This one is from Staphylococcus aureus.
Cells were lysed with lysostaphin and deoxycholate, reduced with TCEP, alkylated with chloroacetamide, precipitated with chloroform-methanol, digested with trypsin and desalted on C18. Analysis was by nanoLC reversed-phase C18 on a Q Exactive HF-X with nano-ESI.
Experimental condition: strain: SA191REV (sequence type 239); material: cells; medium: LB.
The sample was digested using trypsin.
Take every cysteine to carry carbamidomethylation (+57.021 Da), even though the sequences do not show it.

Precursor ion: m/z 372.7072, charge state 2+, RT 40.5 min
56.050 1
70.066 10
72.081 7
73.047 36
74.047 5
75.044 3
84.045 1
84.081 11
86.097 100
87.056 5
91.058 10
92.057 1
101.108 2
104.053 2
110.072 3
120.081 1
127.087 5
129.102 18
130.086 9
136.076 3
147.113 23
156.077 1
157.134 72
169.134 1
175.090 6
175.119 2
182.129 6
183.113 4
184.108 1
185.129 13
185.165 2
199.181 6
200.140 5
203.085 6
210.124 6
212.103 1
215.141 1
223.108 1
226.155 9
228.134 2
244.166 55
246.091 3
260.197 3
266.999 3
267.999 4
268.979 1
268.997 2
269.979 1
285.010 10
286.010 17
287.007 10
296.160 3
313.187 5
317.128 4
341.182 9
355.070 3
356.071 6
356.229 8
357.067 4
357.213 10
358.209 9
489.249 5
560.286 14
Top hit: ALAMNPK
Reliability: 0.99
PTMs: none | Molecular formula: C32H57N9O9S | Monoisotopic mass: 743.4000 Da | Precursor mass error: -0.2 ppm | Cleavages seen: 5 of 6 | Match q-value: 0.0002 | Observed mass: 743.400 Da | Order taken from the database: A1-L2
Marked peaks: 147.113 = y1, 244.166 = y2, 358.209 = y3, 489.249 = y4, 560.286 = y5, 185.129 = b2, 129.102 = y1-18, 130.086 = y1-17, 226.155 = y2-18, 341.182 = y3-17, 157.134 = a2, 175.090 = internal-AM-28, 184.108 = internal-NP-28, 203.085 = internal-AM, 212.103 = internal-NP, 246.091 = internal-MN, 317.128 = internal-AMN, 70.066 = imm(P), 84.081 = imm(K-17), 86.097 = imm(L/I), 87.056 = imm(N), 101.108 = imm(K), 104.053 = imm(M)